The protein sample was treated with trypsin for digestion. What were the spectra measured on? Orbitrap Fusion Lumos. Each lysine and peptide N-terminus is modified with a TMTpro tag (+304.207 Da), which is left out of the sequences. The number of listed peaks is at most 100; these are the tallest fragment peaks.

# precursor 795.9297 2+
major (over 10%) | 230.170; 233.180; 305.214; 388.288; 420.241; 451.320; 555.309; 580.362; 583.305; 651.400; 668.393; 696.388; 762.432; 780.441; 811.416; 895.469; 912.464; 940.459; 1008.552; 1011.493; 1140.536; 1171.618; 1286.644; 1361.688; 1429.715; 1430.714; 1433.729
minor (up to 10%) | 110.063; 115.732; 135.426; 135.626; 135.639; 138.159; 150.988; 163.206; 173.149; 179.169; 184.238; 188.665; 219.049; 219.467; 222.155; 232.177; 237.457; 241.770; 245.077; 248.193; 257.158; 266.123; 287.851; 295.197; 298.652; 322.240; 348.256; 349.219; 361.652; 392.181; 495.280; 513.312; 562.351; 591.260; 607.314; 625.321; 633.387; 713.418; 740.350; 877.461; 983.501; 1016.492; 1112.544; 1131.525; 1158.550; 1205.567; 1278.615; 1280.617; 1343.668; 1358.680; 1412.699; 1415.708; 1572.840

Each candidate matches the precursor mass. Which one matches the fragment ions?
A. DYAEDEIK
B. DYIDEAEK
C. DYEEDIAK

Answer: B

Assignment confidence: confident, 99%
Ion assignments:
y1	451.320
y2	580.362
y3	651.400
y4	780.441
y5	895.469
y6	1008.552
y7	1171.618
b1	420.241
b2	583.305
b3	696.388
b4	811.416
b5	940.459
b6	1011.493
b7	1140.536
y2-H2O	562.351
y3-H2O	633.387
y4-H2O	762.432
y5-H2O	877.461
a2	555.309
a3	668.393
a5	912.464
a6	983.501
a7	1112.544
internal-DE	245.077
internal-YID	392.181
cleaved tag	305.214